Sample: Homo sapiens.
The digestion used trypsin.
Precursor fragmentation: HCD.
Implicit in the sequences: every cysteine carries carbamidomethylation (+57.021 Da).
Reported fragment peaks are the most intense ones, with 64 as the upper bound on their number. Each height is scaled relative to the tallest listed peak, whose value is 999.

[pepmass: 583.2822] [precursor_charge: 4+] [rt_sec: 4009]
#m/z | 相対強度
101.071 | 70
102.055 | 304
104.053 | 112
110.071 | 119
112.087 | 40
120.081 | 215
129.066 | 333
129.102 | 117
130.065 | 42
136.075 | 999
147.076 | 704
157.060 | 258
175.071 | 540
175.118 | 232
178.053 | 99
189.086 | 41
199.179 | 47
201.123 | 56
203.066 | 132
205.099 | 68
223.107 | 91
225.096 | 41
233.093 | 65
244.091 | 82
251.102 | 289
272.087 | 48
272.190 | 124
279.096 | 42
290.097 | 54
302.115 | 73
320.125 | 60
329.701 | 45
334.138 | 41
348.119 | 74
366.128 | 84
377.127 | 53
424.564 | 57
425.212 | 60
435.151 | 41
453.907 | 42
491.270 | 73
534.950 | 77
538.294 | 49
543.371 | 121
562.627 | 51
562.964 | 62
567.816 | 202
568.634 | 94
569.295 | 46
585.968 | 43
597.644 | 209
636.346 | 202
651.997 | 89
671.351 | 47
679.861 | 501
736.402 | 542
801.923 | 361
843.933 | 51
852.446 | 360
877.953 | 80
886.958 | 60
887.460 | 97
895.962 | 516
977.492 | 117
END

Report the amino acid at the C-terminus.
The residue is arginine (R).

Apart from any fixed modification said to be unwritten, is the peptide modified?
Modifications to report: none.

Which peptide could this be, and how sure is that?
1) SSSDYSTMLSHSFLEDVIRR (prob. 0.99)

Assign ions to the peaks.
y1	175.12
y4	543.37
y4++	272.19
y5++	329.70
y9++	567.82
y10++	636.35
y10+++	424.56
y11++	679.86
y12++	736.40
y12+++	491.27
y13++	801.92
y13+++	534.95
y14++	852.45
y14+++	568.63
y15++	895.96
y15+++	597.64
y16++	977.49
y16+++	652.00
b2	175.07
b4	377.13
y11-NH3++	671.35
y14-NH3++	843.93
y15-H2O++	886.96
b2-H2O	157.06
b3-H2O	244.09
a2	147.08
internal ST	189.09
internal LS	201.12
internal SD	203.07
internal TM-CO	205.10
internal YS-CO	223.11
internal SH	225.10
internal TM	233.09
internal YS	251.10
internal SSD-H2O	272.09
internal DY	279.10
internal SSD	290.10
internal STM-H2O	302.12
internal STM	320.13
internal SDY-H2O	348.12
internal SDY	366.13
internal LSHS	425.21
Imm-E	102.06
Imm-M	104.05
Imm-H	110.07
Imm-R-NH3	112.09
Imm-F	120.08
Imm-Y	136.08
y15-H2O++ isotope	887.46

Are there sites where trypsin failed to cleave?
Missed cleavages: 1; C-terminal to R19.

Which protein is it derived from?
Fibrous sheath-interacting protein 2 (FSIP2, Q5CZC0), residues 4130 to 4149.

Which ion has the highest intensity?
The identity of the m/z 136.075 peak is Imm-Y: the immonium ion of tyrosine.